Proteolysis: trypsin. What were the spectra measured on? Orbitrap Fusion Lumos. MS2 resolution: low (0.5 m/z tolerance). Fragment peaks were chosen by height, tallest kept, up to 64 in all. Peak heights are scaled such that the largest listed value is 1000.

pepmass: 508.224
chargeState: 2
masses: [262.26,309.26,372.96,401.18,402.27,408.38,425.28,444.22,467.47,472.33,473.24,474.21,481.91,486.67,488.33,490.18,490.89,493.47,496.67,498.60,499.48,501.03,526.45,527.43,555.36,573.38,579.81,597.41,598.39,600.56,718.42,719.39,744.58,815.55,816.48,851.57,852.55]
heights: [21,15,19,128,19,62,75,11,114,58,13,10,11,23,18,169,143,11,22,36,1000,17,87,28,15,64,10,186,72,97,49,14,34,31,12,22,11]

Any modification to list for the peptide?
Yes, it is modified: oxidation on M4.

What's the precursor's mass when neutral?
The m/z less the proton mass (1.00728), all multiplied by 2, is 1014.433 Da.

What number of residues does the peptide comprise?
Its length is 9 residues.

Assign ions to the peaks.
y2 +DK at 262.26, y3 +Y at 425.28, y4 +T at 526.45, y5 +A at 597.41, y6 +M[+15.9949] at 744.58, y7 +A at 815.55, b5 at 490.18, b4-H2O at 401.18, b5-H2O at 472.33, b6-H2O at 573.38, b8-H2O at 851.57, prec-H2O++ at 499.48, b4-H2O isotope at 402.27, b5-H2O isotope at 473.24, y4 isotope at 527.43, y5 isotope at 598.39, y7 isotope at 816.48, b8-H2O isotope at 852.55

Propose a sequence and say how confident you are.
EAAM[+15.9949]ATYDK (confidence 0.99)